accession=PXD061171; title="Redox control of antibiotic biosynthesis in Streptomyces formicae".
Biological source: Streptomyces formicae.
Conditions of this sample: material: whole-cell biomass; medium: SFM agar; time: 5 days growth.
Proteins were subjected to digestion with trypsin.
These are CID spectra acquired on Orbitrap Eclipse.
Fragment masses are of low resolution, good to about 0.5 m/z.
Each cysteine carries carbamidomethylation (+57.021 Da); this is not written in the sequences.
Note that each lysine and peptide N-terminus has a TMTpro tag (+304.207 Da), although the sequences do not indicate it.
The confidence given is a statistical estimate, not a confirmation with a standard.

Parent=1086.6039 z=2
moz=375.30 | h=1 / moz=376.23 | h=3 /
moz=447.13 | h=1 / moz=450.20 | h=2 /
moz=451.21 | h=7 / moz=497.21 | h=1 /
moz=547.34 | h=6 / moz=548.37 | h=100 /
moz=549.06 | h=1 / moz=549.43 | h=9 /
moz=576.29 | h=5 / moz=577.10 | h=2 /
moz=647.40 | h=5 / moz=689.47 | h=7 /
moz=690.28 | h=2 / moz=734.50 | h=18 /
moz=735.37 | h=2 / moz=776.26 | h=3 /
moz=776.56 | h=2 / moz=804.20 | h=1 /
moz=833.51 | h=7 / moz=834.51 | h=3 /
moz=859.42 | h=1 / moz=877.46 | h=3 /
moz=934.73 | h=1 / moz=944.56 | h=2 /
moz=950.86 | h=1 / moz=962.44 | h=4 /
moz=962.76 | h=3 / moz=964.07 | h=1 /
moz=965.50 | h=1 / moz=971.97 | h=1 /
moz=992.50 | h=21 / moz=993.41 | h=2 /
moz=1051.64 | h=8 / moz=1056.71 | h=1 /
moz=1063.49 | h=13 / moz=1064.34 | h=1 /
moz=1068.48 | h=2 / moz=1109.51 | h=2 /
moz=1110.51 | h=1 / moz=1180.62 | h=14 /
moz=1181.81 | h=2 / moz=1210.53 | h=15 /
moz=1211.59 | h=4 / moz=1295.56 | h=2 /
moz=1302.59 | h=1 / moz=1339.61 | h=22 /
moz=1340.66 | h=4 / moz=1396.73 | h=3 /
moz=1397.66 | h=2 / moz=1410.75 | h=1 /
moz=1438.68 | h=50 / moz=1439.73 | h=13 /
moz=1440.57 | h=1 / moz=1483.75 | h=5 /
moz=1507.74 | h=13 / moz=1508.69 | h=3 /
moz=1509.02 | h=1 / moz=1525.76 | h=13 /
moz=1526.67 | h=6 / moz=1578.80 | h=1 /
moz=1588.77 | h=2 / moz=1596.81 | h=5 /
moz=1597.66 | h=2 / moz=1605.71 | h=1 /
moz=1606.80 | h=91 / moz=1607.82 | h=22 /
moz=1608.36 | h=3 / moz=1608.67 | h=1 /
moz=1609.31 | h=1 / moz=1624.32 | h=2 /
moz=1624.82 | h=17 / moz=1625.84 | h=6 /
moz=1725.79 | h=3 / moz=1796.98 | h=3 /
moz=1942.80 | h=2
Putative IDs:
  AAELSTDAFEVSVPK (99%)
Modified residues: only the fixed ones
Cleavages seen: 14 of 14
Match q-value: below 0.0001
Species: Streptomyces formicae
Assignments:
- b1, 376.23
- y1, 451.21
- y2, 548.37
- b3, 576.29
- b3 M+1, 577.10
- y3, 647.40
- b4, 689.47
- b4 M+1, 690.28
- y4, 734.50
- y4 M+1, 735.37
- b5, 776.26
- y5, 833.51
- y5 M+1, 834.51
- b6-H2O, 859.42
- b6, 877.46
- y6, 962.44
- b7, 992.50
- b7 M+1, 993.41
- b8, 1063.49
- b8 M+1, 1064.34
- y7, 1109.51
- y7 M+1, 1110.51
- y8, 1180.62
- y8 M+1, 1181.81
- b9, 1210.53
- b9 M+1, 1211.59
- y9, 1295.56
- b10, 1339.61
- b10 M+1, 1340.66
- y10, 1396.73
- y10 M+1, 1397.66
- b11, 1438.68
- b11 M+1, 1439.73
- y11, 1483.75
- b12-H2O, 1507.74
- b12-H2O M+1, 1508.69
- b12, 1525.76
- b12 M+1, 1526.67
- b13-H2O, 1606.80
- b13-H2O M+1, 1607.82
- b13, 1624.82
- b13 M+1, 1625.84
- y13, 1725.79
- y14, 1796.98